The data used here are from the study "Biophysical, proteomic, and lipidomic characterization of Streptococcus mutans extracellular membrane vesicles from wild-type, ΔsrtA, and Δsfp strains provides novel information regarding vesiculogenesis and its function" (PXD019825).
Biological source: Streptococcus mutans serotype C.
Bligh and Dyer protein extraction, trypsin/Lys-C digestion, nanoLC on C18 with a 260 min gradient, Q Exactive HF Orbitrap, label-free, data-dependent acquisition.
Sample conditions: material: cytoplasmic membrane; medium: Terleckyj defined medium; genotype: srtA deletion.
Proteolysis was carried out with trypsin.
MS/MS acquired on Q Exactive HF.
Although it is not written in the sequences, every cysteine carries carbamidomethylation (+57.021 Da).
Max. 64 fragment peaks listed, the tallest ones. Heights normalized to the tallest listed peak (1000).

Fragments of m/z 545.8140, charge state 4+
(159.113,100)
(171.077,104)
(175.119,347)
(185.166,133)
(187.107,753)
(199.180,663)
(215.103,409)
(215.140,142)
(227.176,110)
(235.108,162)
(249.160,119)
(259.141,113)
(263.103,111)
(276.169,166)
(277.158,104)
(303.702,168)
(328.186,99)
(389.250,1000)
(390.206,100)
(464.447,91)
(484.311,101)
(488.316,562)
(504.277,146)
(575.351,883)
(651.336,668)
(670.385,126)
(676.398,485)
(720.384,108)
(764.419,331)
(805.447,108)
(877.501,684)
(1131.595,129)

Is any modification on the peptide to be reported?
No modifications to list.

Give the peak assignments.
- y1 +R, 175.119
- y2 +T, 276.169
- y3 +L, 389.250
- y4 +V, 488.316
- y5 +S, 575.351
- y6 +T, 676.398
- b2 +LI, 227.176
- b4 +KE, 484.311
- b6 +AD, 670.385
- y2-NH3, 259.141
- y7-H2O, 805.447
- a2, 199.180
- internal-SV-CO, 159.113
- internal-SV, 187.107
- internal-LT, 215.140
- internal-FD-CO, 235.108
- internal-FD, 263.103

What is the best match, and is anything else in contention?
1. LIKEADIKFDLAFTSVLTR - 99%